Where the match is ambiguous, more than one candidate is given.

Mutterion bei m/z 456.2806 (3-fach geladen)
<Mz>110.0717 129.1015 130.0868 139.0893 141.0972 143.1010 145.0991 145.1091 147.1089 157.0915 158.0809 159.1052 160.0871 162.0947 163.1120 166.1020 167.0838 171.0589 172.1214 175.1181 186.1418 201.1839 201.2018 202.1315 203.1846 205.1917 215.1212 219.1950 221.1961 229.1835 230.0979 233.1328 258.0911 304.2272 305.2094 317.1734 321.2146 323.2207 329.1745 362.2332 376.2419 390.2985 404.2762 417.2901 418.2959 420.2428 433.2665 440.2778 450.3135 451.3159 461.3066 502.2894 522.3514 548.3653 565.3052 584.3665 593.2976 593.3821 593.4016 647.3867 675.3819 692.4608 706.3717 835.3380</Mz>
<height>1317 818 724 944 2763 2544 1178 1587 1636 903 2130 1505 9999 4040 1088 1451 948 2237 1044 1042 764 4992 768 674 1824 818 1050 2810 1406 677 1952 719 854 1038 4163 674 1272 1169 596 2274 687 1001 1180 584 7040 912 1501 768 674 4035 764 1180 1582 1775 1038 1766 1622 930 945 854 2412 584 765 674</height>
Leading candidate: [iTRAQ8plex]-LPC[Carbamidomethyl]VAAK[iTRAQ8plex]
Certainty: fairly confident, 95%
Other candidates: none found
Modifications: an iTRAQ 8-plex tag on the N-terminus, carbamidomethylation on C3 and an iTRAQ 8-plex tag on K7
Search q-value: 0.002
Order taken from the database: P2-C3
What each peak is:
m/z 390.2985: a1
m/z 418.2959: b1
m/z 451.3159: y1
m/z 522.3514: y2
m/z 593.4016: y3
m/z 647.3867: a3
m/z 675.3819: b3
m/z 692.4608: y4

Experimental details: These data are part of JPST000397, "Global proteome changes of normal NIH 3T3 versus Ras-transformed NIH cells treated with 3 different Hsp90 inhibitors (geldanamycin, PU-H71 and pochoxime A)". Sample source (organism): Mus musculus. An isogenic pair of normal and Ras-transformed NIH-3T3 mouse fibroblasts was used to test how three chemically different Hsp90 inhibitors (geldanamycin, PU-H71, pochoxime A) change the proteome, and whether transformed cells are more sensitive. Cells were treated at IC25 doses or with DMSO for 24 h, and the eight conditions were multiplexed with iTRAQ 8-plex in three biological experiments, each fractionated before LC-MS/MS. Recorded for this sample: material: cultured fibroblast cells; time: 24 h treatment; medium: DMEM with 10% fetal bovine serum; mixed in run: normal NIH-3T3 and Ras-transformed NIH-3T3 cells treated with vehicle (DMSO), geldanamycin, PU-H71 or pochoxime A. Digestion protease: trypsin. Measured on TripleTOF 5600.